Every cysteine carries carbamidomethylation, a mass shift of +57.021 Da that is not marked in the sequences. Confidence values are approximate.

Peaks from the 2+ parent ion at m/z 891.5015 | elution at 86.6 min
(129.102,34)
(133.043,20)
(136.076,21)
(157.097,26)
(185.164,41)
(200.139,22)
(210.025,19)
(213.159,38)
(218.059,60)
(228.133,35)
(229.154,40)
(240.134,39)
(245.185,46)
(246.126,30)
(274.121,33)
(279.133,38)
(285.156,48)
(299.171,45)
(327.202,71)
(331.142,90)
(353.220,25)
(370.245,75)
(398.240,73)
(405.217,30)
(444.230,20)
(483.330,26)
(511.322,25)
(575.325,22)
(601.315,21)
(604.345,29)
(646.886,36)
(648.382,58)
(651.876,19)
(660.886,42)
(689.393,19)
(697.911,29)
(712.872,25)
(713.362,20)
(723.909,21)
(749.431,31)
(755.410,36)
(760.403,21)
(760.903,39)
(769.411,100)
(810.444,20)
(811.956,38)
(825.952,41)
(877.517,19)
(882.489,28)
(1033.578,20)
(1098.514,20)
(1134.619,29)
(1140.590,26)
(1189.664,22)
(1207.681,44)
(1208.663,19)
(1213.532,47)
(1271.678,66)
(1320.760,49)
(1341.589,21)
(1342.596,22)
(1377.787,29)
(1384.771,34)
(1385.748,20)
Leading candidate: VGAGIIHTKTTQIGCLL - 99%
Modifications: only the fixed ones
Elemental formula: C78H136N22O23S
Error: +0.8 ppm
Backbone bonds with an ion: 13 of 16
From protein: AP-2 complex subunit alpha-2 (AP2A2, O94973)
Protein positions: 889-905
Species: Homo sapiens
Peak assignments:
ion	m/z
a2	129.102
C(cam) immonium	133.043
b2	157.097
a3	200.139
int(GC)	218.059
b3	228.133
y2	245.185
int(CL-CO)	246.126
int(CL)	274.121
b4	285.156
int(QIG)	299.171
int(IGC)	331.142
a5	370.245
b5	398.240
y3	405.217
y4-H2O	444.230
a6	483.330
b6	511.322
y5	575.325
b12++	604.345
b7	648.382
b13-H2O++	651.876
b13++	660.886
b14++	689.393
b8	749.431
b15-H2O++	760.403
b15-NH3++	760.903
b15++	769.411
b16++	825.952
b9	877.517
precursor-H2O++	882.489
y9	1033.578
y10	1134.619
b12-H2O	1189.664
b12	1207.681
y11	1271.678
b13	1320.760
b14	1377.787
y12	1384.771

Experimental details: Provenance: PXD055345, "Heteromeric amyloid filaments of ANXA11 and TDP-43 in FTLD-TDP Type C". The sample material stems from Homo sapiens. The sample: material: prefrontal cortex, sarkosyl-insoluble filament extract; clinical group: FTLD-TDP type C; extract: sarkosyl-insoluble, chymotrypsin digest; fraction: 2. Proteolysis was carried out with chymotrypsin. Fragmentation was carried out by HCD, with Q Exactive Plus as the instrument.